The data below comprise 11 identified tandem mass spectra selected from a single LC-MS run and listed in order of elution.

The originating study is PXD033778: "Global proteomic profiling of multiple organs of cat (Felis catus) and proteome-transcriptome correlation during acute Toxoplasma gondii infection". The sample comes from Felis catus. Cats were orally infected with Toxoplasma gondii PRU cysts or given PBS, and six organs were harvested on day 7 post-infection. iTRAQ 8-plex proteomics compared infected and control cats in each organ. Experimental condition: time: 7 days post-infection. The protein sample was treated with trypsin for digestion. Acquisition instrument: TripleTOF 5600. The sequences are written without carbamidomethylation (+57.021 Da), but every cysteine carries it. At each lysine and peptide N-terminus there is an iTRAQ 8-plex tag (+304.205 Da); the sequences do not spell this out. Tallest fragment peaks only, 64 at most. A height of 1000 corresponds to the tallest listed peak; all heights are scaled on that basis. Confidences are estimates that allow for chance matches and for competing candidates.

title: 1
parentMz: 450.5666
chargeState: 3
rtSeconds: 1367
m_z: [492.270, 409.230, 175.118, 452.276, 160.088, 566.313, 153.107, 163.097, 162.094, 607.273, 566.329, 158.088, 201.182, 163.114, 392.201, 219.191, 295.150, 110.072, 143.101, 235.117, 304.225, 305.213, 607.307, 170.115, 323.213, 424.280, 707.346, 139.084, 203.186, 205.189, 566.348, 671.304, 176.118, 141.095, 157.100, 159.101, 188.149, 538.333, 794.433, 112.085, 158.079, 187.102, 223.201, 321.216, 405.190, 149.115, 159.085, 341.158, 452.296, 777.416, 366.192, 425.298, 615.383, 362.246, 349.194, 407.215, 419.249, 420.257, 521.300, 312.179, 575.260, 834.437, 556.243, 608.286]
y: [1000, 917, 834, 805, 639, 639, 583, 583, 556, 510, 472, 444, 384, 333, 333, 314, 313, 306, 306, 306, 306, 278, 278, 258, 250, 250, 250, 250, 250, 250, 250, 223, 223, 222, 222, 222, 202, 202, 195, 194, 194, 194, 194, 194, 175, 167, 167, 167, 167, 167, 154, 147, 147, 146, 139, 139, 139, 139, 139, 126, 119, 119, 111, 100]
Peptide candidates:
#1 FNIDM[Oxidation]PHR 99%
Calculated mass: 1348.6865 Da; Intensity explained: 34%; Taxon: Felis catus; Order taken from the database: none
Annotation: 175.118 y(1)+; 312.179 y(2)+; 409.230 y(3)+; 671.304 y(5)+; 452.276 b(1)+; 566.329 b(2)+; 794.433 b(4)+; 295.150 y(2)-NH3+; 392.201 y(3)-NH3+; 492.270 y(4)-CH4SO+; 777.416 b(4)-NH3+; 424.280 a(1)+; 538.333 a(2)+; 110.072 immonium H; 305.213 whole tag

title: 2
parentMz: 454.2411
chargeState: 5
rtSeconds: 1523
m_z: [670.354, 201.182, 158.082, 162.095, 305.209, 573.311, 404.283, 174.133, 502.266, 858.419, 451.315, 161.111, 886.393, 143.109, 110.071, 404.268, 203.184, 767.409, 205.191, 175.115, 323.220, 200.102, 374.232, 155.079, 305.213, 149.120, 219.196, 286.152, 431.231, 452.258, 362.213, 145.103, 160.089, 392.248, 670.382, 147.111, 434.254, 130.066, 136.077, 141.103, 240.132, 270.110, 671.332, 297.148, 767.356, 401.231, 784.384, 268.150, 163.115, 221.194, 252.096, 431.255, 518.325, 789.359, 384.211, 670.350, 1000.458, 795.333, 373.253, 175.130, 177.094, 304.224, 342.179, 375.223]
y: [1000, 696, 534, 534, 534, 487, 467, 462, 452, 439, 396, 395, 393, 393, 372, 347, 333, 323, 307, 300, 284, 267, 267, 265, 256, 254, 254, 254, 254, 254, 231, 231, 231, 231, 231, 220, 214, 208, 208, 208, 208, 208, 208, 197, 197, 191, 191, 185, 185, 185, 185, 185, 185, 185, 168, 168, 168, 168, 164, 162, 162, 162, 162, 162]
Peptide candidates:
#1 VNPFRPGDSEPPPAAGAQR 90%
Calculated mass: 2266.1761 Da; Intensity explained: 24%; Taxon: Felis catus; Order taken from the database: P3-P11, G16-Q18
Annotation: 175.115 y(1)+; 431.231 y(4)+; 502.266 y(5)+; 573.311 y(6)+; 670.354 y(7)+; 767.409 y(8)+; 384.211 y(8)++; 404.283 b(1)+; 518.325 b(2)+; 286.152 y(2)-NH3+; 305.209 whole tag

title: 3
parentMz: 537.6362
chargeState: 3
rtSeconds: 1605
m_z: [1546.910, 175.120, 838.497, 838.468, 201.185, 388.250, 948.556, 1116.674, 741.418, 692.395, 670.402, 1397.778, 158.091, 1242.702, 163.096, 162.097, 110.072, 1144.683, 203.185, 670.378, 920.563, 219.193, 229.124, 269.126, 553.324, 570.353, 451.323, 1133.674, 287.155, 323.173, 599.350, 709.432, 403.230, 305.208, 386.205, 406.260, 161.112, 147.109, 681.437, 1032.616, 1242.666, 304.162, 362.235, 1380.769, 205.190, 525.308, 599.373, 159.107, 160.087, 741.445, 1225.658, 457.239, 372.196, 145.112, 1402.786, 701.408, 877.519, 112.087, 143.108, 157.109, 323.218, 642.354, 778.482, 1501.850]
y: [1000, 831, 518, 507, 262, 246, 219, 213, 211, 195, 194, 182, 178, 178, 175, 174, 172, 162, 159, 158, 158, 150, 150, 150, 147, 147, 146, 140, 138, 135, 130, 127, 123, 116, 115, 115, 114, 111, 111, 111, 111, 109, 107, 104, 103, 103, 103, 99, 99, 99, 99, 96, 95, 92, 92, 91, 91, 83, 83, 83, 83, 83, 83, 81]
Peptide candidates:
#1 TFRPAAM[Oxidation]LVER 99%
Calculated mass: 1609.8917 Da; Intensity explained: 29%; Order taken from the database: P4-A5, M7-L8
Annotation: 175.120 y(1)+; 304.162 y(2)+; 403.230 y(3)+; 406.260 b(1)+; 553.324 b(2)+; 709.432 b(3)+; 877.519 b(5)+; 948.556 b(6)+; 157.109 y(1)-H2O+; 158.091 y(1)-NH3+; 386.205 y(3)-NH3+; 599.350 y(5)-CH4SO+; 323.173 y(5)-H2O++; 692.395 b(3)-NH3+; 1144.683 b(8)-CH4SO+; 681.437 a(3)+; 920.563 a(6)+; 112.087 immonium R-NH3

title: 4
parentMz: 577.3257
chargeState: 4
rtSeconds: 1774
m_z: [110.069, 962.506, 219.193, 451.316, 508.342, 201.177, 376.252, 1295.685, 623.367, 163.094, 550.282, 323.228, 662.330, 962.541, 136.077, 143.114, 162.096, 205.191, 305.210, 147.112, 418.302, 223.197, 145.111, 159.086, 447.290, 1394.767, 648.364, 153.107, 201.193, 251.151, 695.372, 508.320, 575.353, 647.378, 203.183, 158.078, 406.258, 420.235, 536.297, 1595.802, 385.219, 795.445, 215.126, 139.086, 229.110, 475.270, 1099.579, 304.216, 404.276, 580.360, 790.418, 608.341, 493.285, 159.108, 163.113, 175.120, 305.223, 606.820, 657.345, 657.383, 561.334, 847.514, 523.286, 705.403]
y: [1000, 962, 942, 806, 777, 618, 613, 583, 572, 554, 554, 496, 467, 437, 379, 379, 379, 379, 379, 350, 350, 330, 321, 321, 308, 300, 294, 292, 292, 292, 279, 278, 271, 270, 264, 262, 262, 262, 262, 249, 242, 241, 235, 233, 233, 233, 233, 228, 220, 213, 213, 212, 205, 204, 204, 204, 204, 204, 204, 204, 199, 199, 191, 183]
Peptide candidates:
#1 TSPGSLDHITVVTADGK 99%
Calculated mass: 2305.2739 Da; Intensity explained: 35%; Taxon: Felis catus; Order taken from the database: P3-G4, S5-D7, T13-A14
Annotation: 451.316 y(1)+; 508.342 y(2)+; 623.367 y(3)+; 795.445 y(5)+; 406.258 b(1)+; 493.285 b(2)+; 647.378 b(4)+; 962.506 b(7)+; 1099.579 b(8)+; 550.282 b(8)++; 606.820 b(9)++; 657.345 b(10)++; 475.270 b(2)-H2O+; 1295.685 b(10)-H2O+; 1394.767 b(11)-H2O+; 110.069 immonium H; 305.210 whole tag

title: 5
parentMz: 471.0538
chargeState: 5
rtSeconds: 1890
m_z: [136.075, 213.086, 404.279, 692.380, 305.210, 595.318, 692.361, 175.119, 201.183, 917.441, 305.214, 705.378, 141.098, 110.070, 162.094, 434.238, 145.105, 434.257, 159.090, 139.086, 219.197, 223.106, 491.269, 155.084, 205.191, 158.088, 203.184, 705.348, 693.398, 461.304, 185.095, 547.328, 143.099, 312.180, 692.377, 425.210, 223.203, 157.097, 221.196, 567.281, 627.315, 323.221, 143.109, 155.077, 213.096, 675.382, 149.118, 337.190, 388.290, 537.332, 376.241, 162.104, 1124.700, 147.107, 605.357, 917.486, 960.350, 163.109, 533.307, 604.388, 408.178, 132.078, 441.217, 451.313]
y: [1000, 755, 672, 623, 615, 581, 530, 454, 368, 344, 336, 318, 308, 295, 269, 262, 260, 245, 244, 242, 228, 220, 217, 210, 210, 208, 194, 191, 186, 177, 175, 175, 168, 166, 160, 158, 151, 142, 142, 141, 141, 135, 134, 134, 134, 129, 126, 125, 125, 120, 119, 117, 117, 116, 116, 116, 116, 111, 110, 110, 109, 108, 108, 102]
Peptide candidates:
#1 VEGDPDFYKPGISYR 99%
Calculated mass: 2350.2419 Da; Intensity explained: 28%; Taxon: Felis catus; Order taken from the database: E2-D4, P5-D6, F7-K9, G11-I12, S13-Y14
Annotation: 175.119 y(1)+; 425.210 y(3)+; 595.318 y(5)+; 692.377 y(6)+; 404.279 b(1)+; 705.378 b(4)+; 917.441 b(6)+; 136.075 immonium Y; 305.210 whole tag

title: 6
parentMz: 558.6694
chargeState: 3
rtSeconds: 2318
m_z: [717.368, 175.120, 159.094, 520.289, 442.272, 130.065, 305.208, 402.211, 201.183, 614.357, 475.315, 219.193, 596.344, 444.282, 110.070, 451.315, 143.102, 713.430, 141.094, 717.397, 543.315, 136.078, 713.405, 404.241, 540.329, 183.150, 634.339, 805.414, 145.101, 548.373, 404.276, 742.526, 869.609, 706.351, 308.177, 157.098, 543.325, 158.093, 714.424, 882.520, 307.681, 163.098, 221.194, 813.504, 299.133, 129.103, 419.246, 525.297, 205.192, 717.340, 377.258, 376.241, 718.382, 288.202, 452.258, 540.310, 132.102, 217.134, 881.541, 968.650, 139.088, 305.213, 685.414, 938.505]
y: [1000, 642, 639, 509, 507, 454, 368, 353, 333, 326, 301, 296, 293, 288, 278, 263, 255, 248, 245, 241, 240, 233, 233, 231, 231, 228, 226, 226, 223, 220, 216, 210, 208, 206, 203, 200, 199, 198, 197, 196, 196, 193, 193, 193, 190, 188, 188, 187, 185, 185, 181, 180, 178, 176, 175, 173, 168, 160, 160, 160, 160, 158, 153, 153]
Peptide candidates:
#1 RPIVVVADTMLR 99%
Calculated mass: 1672.9965 Da; Intensity explained: 17%; Order taken from the database: R1-V5, A7-D8
Annotation: 175.120 y(1)+; 288.202 y(2)+; 419.246 y(3)+; 520.289 y(4)+; 706.351 y(6)+; 805.414 y(7)+; 968.650 b(6)+; 158.093 y(1)-NH3+; 402.211 y(3)-NH3+; 305.213 whole tag

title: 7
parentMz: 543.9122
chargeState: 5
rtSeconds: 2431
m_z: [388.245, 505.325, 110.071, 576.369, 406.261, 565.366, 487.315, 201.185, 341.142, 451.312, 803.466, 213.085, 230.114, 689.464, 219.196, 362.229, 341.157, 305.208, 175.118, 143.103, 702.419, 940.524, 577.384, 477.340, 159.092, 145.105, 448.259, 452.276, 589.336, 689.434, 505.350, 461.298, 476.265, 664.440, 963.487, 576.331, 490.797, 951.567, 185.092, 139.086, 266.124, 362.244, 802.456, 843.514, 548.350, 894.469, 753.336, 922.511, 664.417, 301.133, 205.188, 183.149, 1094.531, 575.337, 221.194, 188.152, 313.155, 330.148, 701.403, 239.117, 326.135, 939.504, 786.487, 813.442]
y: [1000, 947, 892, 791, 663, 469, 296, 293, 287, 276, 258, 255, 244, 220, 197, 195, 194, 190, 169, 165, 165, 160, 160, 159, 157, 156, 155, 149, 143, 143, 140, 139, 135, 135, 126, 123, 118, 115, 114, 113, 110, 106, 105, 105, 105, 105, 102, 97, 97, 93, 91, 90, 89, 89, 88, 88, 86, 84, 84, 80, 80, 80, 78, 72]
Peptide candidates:
#1 TVPLAGHVGFDSLPDQLVNK 90%
Calculated mass: 2714.5217 Da; Intensity explained: 33%; Taxon: Felis catus; Order taken from the database: P3-G6, V8-L17
Annotation: 451.312 y(1)+; 565.366 y(2)+; 664.440 y(3)+; 406.261 b(1)+; 505.325 b(2)+; 843.514 b(6)+; 490.797 b(7)++; 487.315 b(2)-H2O+; 477.340 a(2)+; 266.124 int AGH; 476.265 int PLAGH; 110.071 immonium H

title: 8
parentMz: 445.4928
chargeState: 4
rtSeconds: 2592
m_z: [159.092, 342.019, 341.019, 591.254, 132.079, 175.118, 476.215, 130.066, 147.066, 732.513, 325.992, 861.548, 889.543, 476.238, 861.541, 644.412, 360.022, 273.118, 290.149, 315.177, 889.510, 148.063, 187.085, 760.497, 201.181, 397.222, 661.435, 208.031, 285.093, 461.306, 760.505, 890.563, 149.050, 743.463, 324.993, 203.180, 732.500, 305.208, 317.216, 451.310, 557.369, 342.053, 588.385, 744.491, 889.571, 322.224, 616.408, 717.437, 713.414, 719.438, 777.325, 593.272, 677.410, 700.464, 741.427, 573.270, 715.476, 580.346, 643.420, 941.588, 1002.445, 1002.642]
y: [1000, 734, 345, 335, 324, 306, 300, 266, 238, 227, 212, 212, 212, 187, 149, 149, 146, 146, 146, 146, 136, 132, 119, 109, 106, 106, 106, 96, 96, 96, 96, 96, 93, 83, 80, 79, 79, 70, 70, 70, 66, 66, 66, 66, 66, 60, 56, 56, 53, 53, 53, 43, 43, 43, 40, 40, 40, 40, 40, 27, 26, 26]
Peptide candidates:
#1 RLSVEIWDWDR 99%
Calculated mass: 1777.9418 Da; Intensity explained: 36%; Taxon: Felis catus; Order taken from the database: L2-S3, D8-W9
Annotation: 175.118 y(1)+; 290.149 y(2)+; 591.254 y(4)+; 777.325 y(5)+; 461.306 b(1)+; 661.435 b(3)+; 760.497 b(4)+; 889.543 b(5)+; 1002.642 b(6)+; 273.118 y(2)-NH3+; 1002.445 y(7)-NH3+; 557.369 b(2)-NH3+; 643.420 b(3)-H2O+; 644.412 b(3)-NH3+; 743.463 b(4)-NH3+; 732.500 a(4)+; 861.548 a(5)+; 159.092 immonium W

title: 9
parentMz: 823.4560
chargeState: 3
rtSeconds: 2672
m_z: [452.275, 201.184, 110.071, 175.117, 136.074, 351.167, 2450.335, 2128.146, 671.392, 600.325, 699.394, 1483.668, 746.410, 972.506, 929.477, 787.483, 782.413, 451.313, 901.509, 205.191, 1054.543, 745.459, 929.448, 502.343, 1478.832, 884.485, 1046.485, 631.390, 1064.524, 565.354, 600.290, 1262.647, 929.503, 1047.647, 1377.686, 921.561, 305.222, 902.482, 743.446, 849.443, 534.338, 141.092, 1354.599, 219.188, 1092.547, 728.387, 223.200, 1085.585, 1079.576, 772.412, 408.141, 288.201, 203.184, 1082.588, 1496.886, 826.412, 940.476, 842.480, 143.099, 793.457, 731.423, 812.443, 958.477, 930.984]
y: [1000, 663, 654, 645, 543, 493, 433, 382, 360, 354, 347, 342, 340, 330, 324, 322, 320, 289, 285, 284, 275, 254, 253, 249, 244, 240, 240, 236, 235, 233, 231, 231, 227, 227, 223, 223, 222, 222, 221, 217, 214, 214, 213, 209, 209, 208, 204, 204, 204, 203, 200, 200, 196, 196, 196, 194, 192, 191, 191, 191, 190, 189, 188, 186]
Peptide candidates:
#1 FIYEDLIRPDDRETLLR 90%
Calculated mass: 2467.3378 Da; Intensity explained: 23%; Taxon: Felis catus; Order taken from the database: I2-D5, I7-D11, R12-E13, T14-L15
Annotation: 175.117 y(1)+; 288.201 y(2)+; 502.343 y(4)+; 787.483 y(6)+; 452.275 b(1)+; 972.506 b(5)+; 1085.585 b(6)+; 884.485 y(7)-H2O+; 1478.832 y(12)-H2O+; 408.141 int YED; 136.074 immonium Y

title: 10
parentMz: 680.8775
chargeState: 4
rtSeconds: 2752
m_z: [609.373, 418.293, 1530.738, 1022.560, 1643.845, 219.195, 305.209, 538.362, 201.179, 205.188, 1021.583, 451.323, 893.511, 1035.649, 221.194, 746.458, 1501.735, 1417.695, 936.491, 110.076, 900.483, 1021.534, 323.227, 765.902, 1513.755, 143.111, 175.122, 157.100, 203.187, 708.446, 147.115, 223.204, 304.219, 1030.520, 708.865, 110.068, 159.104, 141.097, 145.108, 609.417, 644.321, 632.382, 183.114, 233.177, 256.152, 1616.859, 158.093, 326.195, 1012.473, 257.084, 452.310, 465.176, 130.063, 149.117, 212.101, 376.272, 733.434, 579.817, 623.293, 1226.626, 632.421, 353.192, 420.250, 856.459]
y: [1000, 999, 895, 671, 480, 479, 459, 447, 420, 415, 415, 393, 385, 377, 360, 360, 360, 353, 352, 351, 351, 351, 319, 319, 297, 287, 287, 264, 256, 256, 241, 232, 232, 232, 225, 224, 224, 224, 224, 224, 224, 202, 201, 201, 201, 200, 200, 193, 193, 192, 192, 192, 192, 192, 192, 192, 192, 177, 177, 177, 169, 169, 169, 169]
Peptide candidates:
#1 LVDNFQHEENLLQQVASK 99%
Calculated mass: 2719.4755 Da; Intensity explained: 26%; Taxon: Felis catus; Order taken from the database: V2-D3, N4-F5, L12-Q14, V15-A16
Annotation: 451.323 y(1)+; 538.362 y(2)+; 708.446 y(4)+; 418.293 b(1)+; 632.382 b(3)+; 893.511 b(5)+; 1021.583 b(6)+; 579.817 b(7)++; 708.865 b(9)++; 1530.738 b(10)+; 1643.845 b(11)+; 1513.755 b(10)-NH3+

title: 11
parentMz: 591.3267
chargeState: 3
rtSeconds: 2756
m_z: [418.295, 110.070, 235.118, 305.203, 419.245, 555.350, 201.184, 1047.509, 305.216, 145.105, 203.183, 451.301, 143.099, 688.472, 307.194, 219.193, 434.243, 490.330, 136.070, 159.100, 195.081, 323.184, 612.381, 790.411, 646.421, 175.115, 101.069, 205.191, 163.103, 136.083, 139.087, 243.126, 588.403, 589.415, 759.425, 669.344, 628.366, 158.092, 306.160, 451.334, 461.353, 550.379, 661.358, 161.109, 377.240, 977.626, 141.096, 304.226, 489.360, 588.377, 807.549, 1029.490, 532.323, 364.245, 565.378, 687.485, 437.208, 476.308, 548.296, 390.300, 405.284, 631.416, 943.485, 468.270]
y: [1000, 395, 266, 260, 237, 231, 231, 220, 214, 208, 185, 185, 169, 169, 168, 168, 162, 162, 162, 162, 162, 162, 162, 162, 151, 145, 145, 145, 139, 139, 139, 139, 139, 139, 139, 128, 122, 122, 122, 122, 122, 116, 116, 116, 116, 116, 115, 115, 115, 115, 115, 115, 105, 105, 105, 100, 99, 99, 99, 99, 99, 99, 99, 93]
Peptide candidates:
#1 IHGLEQELELMR 99%
Calculated mass: 1770.9605 Da; Intensity explained: 33%; Taxon: Felis catus; Order taken from the database: E5-Q6
Annotation: 175.115 y(1)+; 306.160 y(2)+; 419.245 y(3)+; 548.296 y(4)+; 661.358 y(5)+; 790.411 y(6)+; 1047.509 y(8)+; 418.295 b(1)+; 555.350 b(2)+; 612.381 b(3)+; 158.092 y(1)-NH3+; 1029.490 y(8)-H2O+; 390.300 a(1)+; 101.069 immonium Q; 110.070 immonium H